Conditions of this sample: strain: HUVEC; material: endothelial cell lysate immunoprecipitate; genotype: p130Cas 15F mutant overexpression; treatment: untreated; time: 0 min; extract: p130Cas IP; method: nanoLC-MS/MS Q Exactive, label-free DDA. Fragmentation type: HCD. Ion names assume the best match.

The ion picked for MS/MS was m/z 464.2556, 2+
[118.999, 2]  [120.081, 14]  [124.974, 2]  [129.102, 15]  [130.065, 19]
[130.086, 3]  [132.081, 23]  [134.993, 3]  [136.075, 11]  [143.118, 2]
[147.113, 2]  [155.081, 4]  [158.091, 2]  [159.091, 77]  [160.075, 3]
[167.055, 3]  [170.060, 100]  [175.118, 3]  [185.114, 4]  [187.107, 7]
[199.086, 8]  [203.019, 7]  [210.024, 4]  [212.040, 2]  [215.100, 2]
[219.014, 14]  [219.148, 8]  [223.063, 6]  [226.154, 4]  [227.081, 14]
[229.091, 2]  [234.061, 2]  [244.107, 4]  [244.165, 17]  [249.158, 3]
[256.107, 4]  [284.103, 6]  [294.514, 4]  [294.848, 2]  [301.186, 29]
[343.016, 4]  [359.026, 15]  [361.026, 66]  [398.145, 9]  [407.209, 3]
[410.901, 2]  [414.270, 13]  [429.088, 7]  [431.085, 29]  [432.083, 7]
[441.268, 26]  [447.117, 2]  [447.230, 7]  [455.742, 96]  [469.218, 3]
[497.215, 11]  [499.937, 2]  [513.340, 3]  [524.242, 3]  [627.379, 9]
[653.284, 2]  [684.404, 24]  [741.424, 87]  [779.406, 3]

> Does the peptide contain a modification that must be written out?
Negative.

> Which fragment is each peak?
455.742 -> precursor-NH3²⁺, 741.424 -> y8, 159.091 -> imm(W), 301.186 -> y3, 684.404 -> y7, 244.165 -> y2, 129.102 -> y1-H2O, 414.270 -> y4, 497.215 -> b5-NH3, 398.145 -> b4-NH3, 627.379 -> y6, 244.107 -> b2, 226.154 -> y2-H2O, 155.081 -> int GP, 130.086 -> y1-NH3, 513.340 -> y5, 147.113 -> y1, 229.091 -> int GGN

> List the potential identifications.
WGGNVLGPK
Confidence: firm
Not ruled out: none in contention